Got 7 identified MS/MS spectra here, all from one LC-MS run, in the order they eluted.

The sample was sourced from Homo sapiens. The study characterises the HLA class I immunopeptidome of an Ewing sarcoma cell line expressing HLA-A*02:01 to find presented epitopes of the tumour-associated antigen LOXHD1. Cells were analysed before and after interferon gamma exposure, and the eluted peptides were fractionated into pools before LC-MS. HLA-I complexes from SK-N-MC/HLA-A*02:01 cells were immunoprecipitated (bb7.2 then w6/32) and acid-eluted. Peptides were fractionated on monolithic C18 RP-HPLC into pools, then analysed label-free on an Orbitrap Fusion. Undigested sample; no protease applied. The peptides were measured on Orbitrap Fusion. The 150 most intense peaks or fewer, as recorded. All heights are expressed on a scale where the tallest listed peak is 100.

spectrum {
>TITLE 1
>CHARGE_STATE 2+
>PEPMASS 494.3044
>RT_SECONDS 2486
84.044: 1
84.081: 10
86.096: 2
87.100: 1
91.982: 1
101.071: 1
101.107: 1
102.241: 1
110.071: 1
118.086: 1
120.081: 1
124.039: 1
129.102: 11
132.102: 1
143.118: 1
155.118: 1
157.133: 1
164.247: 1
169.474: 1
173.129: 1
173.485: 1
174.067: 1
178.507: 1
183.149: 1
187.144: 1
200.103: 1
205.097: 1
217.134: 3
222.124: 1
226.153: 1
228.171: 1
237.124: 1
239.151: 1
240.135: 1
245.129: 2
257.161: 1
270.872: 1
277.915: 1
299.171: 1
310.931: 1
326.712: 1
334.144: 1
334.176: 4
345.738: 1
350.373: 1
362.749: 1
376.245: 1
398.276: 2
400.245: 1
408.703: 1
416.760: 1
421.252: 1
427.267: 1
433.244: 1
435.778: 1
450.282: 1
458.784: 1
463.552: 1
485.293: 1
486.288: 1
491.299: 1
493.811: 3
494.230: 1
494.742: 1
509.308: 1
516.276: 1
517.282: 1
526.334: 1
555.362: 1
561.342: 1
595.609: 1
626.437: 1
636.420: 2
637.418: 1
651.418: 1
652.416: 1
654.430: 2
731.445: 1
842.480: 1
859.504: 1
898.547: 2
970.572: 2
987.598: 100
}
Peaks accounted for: imm(Q-NH3) at 84.044, imm(K-NH3) at 84.081, imm(Q) at 101.071, a1 at 101.107, imm(F) at 120.081, y2 at 237.124, b2-H2O at 239.151, b2-NH3 at 240.135, b2 at 257.161, y3 at 334.176, b7^2+ at 376.245, b4 at 427.267, y4 at 433.244, precursor-H2O^2+ at 485.293, b5 at 555.362, y5 at 561.342, a6 at 626.437, b6-H2O at 636.420, b6-H2O isotope at 637.418, b6 at 654.430, y7 at 731.445, y8-NH3 at 842.480, y8 at 859.504, b8 at 898.547, precursor at 987.598
Likeliest peptide: KQAVKVPFA
Reliability: good
Modifications: none
Error: +3.0 ppm
Share of listed intensity explained: 73%
Cleavages seen: 7 of 8
Protein match: General transcription factor II-I (GTF2I, P78347)
Protein positions: 752-760
Observed mass: 986.594 Da
Order taken from the database: A3-V4

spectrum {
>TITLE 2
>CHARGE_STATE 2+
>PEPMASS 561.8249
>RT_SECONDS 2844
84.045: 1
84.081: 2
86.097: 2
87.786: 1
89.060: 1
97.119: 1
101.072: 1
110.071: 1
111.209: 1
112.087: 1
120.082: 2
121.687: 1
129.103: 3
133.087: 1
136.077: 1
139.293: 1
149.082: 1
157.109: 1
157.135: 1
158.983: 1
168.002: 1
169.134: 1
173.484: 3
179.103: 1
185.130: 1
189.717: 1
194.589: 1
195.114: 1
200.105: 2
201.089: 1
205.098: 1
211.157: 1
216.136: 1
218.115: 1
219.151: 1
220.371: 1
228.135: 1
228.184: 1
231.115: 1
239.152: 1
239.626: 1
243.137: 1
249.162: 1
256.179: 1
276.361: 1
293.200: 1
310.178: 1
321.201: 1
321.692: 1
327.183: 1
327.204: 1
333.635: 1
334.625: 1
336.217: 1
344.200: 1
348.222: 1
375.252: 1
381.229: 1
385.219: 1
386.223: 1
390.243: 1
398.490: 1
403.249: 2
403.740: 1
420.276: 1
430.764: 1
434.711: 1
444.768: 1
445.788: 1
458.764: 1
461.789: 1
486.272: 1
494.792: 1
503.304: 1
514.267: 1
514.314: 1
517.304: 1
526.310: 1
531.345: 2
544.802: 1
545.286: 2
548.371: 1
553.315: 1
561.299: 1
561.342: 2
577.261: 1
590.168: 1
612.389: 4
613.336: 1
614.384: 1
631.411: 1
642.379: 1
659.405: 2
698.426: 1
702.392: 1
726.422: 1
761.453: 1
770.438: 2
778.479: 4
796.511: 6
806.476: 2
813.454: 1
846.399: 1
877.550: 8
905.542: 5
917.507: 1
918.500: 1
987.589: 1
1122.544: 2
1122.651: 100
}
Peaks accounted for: imm(Q-NH3) at 84.045, imm(K-NH3) at 84.081, imm(Q) at 101.072, imm(R-NH3) at 112.087, imm(F) at 120.082, y2-H2O at 200.105, y2-NH3 at 201.089, y2 at 218.115, a2 at 228.184, b2-NH3 at 239.152, b2 at 256.179, b5-H2O^2+ at 321.201, b5-NH3^2+ at 321.692, a3 at 375.252, b3 at 403.249, b6^2+ at 403.740, b4-NH3 at 514.314, b8^2+ at 517.304, b4 at 531.345, precursor-NH3^2+ at 553.315, a5 at 631.411, b5-NH3 at 642.379, b5 at 659.405, a6 at 778.479, b6 at 806.476, a7 at 877.550, b7 at 905.542, precursor at 1122.651
Likeliest peptide: RVFKQFVQA
Reliability: good
Modifications: none
Error: +0.6 ppm
Share of listed intensity explained: 71%
Cleavages seen: 7 of 8
Protein match: Phospholipase ABHD3 (ABHD3, Q8WU67)
Protein positions: 392-400
Observed mass: 1121.635 Da
Order taken from the database: R1-V2

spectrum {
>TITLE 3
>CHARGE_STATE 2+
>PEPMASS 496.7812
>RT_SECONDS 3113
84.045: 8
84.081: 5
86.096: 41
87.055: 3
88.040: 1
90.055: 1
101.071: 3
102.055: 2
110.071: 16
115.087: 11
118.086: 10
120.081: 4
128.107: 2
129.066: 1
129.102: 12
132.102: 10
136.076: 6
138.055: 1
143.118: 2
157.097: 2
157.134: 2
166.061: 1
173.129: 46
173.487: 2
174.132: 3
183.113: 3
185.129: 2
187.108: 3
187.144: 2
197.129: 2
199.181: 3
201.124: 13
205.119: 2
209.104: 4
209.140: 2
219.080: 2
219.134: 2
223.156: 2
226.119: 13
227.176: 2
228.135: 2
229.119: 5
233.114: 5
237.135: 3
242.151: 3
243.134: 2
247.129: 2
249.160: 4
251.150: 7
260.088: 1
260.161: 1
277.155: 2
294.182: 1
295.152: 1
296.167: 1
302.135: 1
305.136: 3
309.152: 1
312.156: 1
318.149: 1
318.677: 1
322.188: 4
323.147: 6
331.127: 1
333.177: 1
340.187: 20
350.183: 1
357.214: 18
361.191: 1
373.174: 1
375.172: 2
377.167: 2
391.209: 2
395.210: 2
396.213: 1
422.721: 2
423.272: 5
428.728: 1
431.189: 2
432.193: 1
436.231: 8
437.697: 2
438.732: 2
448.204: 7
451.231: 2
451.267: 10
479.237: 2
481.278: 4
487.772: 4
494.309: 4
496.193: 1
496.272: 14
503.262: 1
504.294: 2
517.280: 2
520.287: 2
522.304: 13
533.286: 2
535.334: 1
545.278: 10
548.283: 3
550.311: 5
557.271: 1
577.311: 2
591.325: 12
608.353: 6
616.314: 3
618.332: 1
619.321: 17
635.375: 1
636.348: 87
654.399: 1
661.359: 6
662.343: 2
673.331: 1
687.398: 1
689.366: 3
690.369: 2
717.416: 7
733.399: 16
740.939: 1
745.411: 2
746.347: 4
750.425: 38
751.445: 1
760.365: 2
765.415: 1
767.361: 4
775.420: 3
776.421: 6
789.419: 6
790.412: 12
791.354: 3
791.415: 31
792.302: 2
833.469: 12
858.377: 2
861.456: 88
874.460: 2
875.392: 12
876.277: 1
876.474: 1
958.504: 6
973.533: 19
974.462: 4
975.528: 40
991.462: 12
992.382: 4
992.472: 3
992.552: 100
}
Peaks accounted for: imm(Q-NH3) at 84.045, imm(L/I) at 86.096, imm(N) at 87.055, imm(Q) at 101.071, imm(H) at 110.071, y1 at 132.102, a2 at 173.129, a2 isotope at 174.132, b2-H2O at 183.113, internal-IL-CO at 199.181, b2 at 201.124, internal-HA at 209.104, internal-LH-CO at 223.156, internal-PQ at 226.119, internal-IL at 227.176, y2-H2O at 242.151, y2-NH3 at 243.134, internal-LH at 251.150, y2 at 260.161, b6^2+ at 318.677, internal-LHA at 322.188, internal-HAN at 323.147, y3-NH3 at 340.187, y3 at 357.214, b8-NH3^2+ at 422.721, a4 at 423.272, internal-LHAN at 436.231, b4 at 451.267, precursor-H2O^2+ at 487.772, a5 at 494.309, b5-H2O at 504.294, b5 at 522.304, a6 at 608.353, b6-H2O at 618.332, b6-NH3 at 619.321, b6 at 636.348, b7 at 733.399, a8 at 833.469, b8 at 861.456, precursor at 992.552
Likeliest peptide: SILHANPQL
Reliability: firm
Modifications: none
Error: +2.8 ppm
Share of listed intensity explained: 57%
Cleavages seen: 6 of 8
Protein match: Histone acetyltransferase p300 (EP300, Q09472)
Protein positions: 2072-2080
Observed mass: 991.548 Da
Order taken from the database: S1-I2, L3-H4

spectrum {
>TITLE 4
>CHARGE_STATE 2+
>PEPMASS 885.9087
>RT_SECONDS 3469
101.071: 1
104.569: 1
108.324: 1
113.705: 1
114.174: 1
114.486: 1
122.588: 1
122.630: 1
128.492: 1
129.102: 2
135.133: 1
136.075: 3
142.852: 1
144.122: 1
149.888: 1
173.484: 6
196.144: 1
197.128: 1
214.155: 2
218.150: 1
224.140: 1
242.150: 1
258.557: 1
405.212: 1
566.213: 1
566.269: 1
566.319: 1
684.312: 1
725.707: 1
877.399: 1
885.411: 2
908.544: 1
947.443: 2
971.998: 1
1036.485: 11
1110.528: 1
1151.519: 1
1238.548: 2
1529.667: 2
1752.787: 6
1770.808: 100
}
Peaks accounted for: a1 at 101.071, imm(Y) at 136.075, a2 at 214.155, y2 at 218.150, b2-H2O at 224.140, b2 at 242.150, b3 at 405.212, precursor-NH3^2+ at 877.399, y10 at 1036.485, y11 at 1151.519, y12 at 1238.548, y14 at 1529.667, precursor at 1770.808
Likeliest peptide: QLYQSDPSGNYGGWKA
Reliability: good
Modifications: none
Error: +1.1 ppm
Share of listed intensity explained: 78%
Cleavages seen: 6 of 15
Protein match: Proteasome subunit alpha type-4 (PSMA4, P25789)
Protein positions: 146-161
Observed mass: 1769.803 Da
Order taken from the database: Q1-L2, P7-W14, K15-A16

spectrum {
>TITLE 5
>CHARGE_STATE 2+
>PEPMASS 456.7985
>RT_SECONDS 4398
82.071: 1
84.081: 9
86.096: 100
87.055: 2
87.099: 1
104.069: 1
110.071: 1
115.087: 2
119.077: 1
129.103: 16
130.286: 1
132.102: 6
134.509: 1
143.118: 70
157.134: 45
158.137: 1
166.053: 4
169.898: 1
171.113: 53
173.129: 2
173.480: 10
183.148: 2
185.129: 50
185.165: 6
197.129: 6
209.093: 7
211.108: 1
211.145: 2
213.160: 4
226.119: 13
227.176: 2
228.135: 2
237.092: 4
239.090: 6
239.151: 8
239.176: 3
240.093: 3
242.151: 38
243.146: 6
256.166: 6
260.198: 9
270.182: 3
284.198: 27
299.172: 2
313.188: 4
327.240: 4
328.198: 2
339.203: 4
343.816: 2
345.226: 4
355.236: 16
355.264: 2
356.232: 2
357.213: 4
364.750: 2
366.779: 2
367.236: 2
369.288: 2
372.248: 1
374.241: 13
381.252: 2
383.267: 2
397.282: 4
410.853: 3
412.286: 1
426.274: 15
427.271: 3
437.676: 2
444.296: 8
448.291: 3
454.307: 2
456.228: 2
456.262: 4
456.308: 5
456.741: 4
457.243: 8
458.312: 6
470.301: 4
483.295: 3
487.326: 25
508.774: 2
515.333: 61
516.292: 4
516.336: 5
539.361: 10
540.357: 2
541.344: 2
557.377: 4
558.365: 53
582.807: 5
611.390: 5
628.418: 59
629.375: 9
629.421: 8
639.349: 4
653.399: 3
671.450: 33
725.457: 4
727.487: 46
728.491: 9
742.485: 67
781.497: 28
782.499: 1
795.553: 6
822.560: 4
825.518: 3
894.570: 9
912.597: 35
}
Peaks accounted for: imm(K-NH3) at 84.081, imm(L/I) at 86.096, imm(N) at 87.055, imm(L/I) isotope at 87.099, y1 at 132.102, a2 at 143.118, internal-LA-CO at 157.134, internal-LA-CO isotope at 158.137, b2 at 171.113, internal-LA at 185.129, internal-LN at 228.135, b3 at 242.151, internal-NK at 243.146, internal-ALA at 256.166, y2 at 260.198, internal-ALN at 299.172, a4 at 327.240, b4 at 355.236, y3-H2O at 356.232, y3-NH3 at 357.213, y3 at 374.241, b5 at 426.274, internal-ALNK at 427.271, precursor-NH3^2+ at 448.291, y4-NH3 at 470.301, y4 at 487.326, b6 at 539.361, y5 at 558.365, b7 at 653.399, y6 at 671.450, y7-NH3 at 725.457, y7 at 742.485, b8 at 781.497, b8 isotope at 782.499, precursor at 912.597
Likeliest peptide: GLALALNKL
Reliability: firm
Modifications: none
Error: +2.2 ppm
Share of listed intensity explained: 61%
Cleavages seen: 7 of 8
Protein match: Stalled ribosome sensor GCN1 (GCN1, Q92616)
Protein positions: 1236-1244
Observed mass: 911.582 Da
Order taken from the database: G1-L2

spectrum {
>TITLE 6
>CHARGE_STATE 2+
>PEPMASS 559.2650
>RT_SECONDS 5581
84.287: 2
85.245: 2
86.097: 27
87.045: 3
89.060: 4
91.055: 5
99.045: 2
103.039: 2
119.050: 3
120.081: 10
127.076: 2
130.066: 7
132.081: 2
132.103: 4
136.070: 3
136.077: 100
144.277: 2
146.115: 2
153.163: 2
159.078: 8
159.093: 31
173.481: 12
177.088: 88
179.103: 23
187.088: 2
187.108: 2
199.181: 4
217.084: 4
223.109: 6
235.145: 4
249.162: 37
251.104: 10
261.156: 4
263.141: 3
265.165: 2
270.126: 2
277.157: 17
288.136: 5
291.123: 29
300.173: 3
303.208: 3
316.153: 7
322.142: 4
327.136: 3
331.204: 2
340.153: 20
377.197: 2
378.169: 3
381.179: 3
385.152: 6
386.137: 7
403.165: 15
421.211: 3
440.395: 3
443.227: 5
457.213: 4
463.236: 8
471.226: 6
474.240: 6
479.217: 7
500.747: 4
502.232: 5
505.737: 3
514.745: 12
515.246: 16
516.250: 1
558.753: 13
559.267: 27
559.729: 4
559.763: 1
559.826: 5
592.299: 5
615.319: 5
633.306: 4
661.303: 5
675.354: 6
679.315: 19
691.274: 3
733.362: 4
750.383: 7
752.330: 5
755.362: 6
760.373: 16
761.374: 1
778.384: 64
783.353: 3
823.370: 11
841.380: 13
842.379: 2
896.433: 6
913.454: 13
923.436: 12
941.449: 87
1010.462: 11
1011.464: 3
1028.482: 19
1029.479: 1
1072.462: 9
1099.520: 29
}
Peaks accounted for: imm(L/I) at 86.097, imm(Y) at 136.077, y2-H2O at 159.078, imm(W) at 159.093, y2 at 177.088, internal-TD at 217.084, internal-YS-CO at 223.109, internal-VY-CO at 235.145, a2 at 249.162, internal-YS at 251.104, internal-VY at 263.141, internal-WT-H2O at 270.126, b2 at 277.157, internal-WT at 288.136, internal-LW at 300.173, internal-TDV at 316.153, y3-H2O at 322.142, y3 at 340.153, internal-DVY at 378.169, internal-WTD-H2O at 385.152, internal-WTD at 403.165, y4-H2O at 421.211, b3 at 463.236, internal-TDVY at 479.217, internal-WTDV at 502.232, internal-LWTD at 516.250, precursor^2+ at 559.267, b5-H2O at 661.303, b5 at 679.315, b6-H2O at 760.373, b6-H2O isotope at 761.374, b6 at 778.384, y7-H2O at 823.370, y7 at 841.380, y7 isotope at 842.379, a7 at 913.454, b7-H2O at 923.436, b7 at 941.449, b8-H2O at 1010.462, b8-H2O isotope at 1011.464, b8 at 1028.482, b8 isotope at 1029.479
Likeliest peptide: YLWTDVYSA
Reliability: firm
Modifications: none
Error: +2.4 ppm
Share of listed intensity explained: 69%
Cleavages seen: 6 of 8
Protein match: Protein-arginine deiminase type-2 (PADI2, Q9Y2J8)
Protein positions: 24-32
Observed mass: 1116.515 Da
Order taken from the database: Y1-L2, T4-D5

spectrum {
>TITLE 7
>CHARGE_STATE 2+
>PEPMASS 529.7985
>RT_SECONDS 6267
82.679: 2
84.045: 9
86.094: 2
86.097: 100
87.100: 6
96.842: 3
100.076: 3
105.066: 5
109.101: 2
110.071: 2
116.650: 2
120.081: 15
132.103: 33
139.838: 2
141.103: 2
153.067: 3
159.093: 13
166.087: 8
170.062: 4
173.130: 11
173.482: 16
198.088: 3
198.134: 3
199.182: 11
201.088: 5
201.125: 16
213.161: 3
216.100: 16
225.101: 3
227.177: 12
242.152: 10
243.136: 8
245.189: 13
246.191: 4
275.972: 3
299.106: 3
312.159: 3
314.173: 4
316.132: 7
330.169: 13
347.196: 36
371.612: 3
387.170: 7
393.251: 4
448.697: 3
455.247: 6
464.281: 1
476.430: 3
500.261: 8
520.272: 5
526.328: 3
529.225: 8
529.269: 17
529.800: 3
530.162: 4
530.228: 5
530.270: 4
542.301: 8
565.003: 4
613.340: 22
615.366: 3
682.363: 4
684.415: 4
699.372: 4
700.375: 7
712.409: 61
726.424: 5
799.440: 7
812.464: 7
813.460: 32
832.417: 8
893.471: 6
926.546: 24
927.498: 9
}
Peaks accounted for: imm(E-H2O) at 84.045, imm(L/I) at 86.097, imm(L/I) isotope at 87.100, y1 at 132.103, imm(W) at 159.093, internal-SQ-H2O at 198.088, a2 at 199.182, internal-EA at 201.088, internal-SQ at 216.100, b2 at 227.177, y2-H2O at 242.152, y2-NH3 at 243.136, internal-WE at 316.132, y3-NH3 at 330.169, y3 at 347.196, internal-WEA at 387.170, precursor^2+ at 529.800, b4 at 542.301, b5 at 613.340, a6 at 684.415, b6 at 712.409, b7 at 799.440, b8 at 927.498
Likeliest peptide: LLWEAVSQL
Reliability: firm
Modifications: none
Error: +1.6 ppm
Share of listed intensity explained: 56%
Cleavages seen: 6 of 8
Protein match: Disabled homolog 2-interacting protein (DAB2IP, Q5VWQ8)
Protein positions: 623-631
Observed mass: 1057.582 Da
Order taken from the database: W3-E4